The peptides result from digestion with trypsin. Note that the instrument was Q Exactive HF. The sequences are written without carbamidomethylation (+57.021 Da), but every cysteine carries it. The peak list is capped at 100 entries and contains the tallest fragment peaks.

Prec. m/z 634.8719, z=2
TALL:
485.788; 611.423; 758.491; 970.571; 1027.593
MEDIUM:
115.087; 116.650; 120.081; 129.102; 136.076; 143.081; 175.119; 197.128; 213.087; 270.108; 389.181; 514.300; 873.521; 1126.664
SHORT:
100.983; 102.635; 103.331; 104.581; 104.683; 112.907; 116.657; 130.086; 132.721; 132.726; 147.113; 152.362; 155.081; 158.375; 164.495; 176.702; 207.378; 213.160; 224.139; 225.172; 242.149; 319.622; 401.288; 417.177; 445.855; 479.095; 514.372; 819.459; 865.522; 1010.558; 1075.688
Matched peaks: 175.119 -> y1 +R, 401.288 -> y3 +IL, 514.372 -> y4 +I, 611.423 -> y5 +P, 758.491 -> y6 +F, 873.521 -> y7 +D, 970.571 -> y8 +P, 485.788 -> y8²⁺, 1027.593 -> y9 +G, 514.300 -> y9²⁺, 1126.664 -> y10 +V, 143.081 -> b2 +AA, 242.149 -> b3 +V, 1010.558 -> y9-NH3, 224.139 -> b3-H2O, 115.087 -> a2, 155.081 -> int GP, 213.087 -> int PD, 270.108 -> int GPD, 417.177 -> int GPDF, 120.081 -> imm(F)
Putative peptide: AAVGPDFPIILR - 99%
Modified residues: none | Formula: C60H97N15O15 | Theoretical neutral mass: 1267.7289 Da | Cleavages seen: 9 of 11 | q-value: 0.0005 | Precursor neutral mass: 1267.729 Da | Order not fixed by the main ion series: none